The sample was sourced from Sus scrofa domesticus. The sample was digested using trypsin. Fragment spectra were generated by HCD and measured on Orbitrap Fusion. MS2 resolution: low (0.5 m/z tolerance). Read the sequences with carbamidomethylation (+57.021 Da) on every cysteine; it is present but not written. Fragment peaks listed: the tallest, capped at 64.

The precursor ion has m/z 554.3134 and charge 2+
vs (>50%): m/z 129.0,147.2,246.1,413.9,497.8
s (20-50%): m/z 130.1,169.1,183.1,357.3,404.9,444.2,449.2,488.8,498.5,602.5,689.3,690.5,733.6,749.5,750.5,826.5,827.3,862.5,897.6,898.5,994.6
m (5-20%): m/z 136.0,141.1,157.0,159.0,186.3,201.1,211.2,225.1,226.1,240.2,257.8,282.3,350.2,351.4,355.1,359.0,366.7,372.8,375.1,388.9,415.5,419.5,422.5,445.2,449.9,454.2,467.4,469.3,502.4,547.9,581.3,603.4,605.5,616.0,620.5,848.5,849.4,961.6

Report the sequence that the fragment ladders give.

The precursor at m/z 554.3134, charge 2+, has a neutral mass of 1106.612 Da.

y fragments, read from the C-terminus, starting with one water and one proton (19.018):
y1 147.2: +128.2 = K/Q
y2 246.1: +98.9 = V
y3 375.1: +129.0 = E
y5 602.5: +227.4 = tentatively A + R, or K/Q + V, or L/I + N, order unknown
y6 689.3: +86.8 = S
y7 826.5: +137.2 = H
y8 897.6: +71.1 = A
y9 994.6: +97.0 = P
Last y -> MH+ (whole peptide): 113.0 = L/I

b ladder from the N-terminus, baseline proton = 1.007:
b2 211.2: +210.2 = tentatively L/I + P, order unknown
b3 282.3: +71.1 = A
b4 419.5: +137.2 = H
b(n) 605.5: +186.0 = tentatively W, or A + D, or E + G, or S + V, order unknown
b(n) 733.6: +128.1 = K/Q
b(n) 862.5: +128.9 = E
b(n) 961.6: +99.1 = V
From the last b ion up to MH+ less water: 128.0 = K/Q

Given the precursor mass, the b ion at 605.5 and the y ion at 602.5 break bonds that are 99.4 apart: V

Matched peptide: LPAHSVQEVK. Calculated mass: 1106.608 Da. The mass differences alone cannot distinguish L from I or K from Q.

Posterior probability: 0.99
Fragment assignments:
| m/z | ion |
|---|---|
| 129.0 | y1-18 |
| 147.2 | y1 |
| 183.1 | a2 |
| 211.2 | b2 |
| 246.1 | y2 |
| 282.3 | b3 |
| 357.3 | y3-18 |
| 375.1 | y3 |
| 413.9 | y7^2 |
| 419.5 | b4 |
| 497.8 | y9^2 |
| 602.5 | y5 |
| 605.5 | b6 |
| 689.3 | y6 |
| 690.5 | y6 13C |
| 733.6 | b7 |
| 826.5 | y7 |
| 827.3 | y7 13C |
| 862.5 | b8 |
| 897.6 | y8 |
| 898.5 | y8 13C |
| 961.6 | b9 |
| 994.6 | y9 |